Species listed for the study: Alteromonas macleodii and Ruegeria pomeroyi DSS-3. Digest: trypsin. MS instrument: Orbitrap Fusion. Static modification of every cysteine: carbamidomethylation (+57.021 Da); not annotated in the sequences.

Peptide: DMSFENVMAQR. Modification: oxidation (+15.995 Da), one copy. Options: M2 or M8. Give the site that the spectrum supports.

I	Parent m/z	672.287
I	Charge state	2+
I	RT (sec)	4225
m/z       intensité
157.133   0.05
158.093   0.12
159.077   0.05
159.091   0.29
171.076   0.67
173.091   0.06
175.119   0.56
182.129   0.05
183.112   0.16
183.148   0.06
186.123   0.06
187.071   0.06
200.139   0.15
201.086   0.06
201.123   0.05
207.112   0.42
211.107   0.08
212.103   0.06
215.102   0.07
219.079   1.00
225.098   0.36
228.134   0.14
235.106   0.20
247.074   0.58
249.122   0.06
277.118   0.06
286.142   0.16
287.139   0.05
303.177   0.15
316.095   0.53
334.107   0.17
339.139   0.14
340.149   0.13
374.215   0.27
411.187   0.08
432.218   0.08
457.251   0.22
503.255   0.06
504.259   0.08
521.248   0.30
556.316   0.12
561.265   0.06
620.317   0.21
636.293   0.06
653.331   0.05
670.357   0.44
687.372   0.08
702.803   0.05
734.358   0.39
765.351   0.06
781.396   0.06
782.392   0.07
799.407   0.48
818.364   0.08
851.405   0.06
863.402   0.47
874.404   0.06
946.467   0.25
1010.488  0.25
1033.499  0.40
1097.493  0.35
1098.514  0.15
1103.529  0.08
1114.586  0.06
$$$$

The modification is placed on M8, which gives DMSFENVM[+15.9949]AQR. Agreement with b2+ at 247.074, y6+ at 734.358 and y7+ at 863.402 is found for M8 but not for M2.

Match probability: 0.99
Peaks accounted for:
219.079 a2+
247.074 b2+
175.119 y1+
316.095 b3-H2O+
799.407 y7-CH4SO+
863.402 y7+
670.357 y6-CH4SO+
207.112 int SF-CO
1033.499 y9-CH4SO+
734.358 y6+
1097.493 y9+
521.248 y4+
374.215 y3+
946.467 y8-CH4SO+
457.251 y4-CH4SO+
620.317 y5+
235.106 int SF
334.107 b3+
303.177 y2+
556.316 y5-CH4SO+
158.093 y1-NH3+
249.122 int FE-CO
277.118 int FE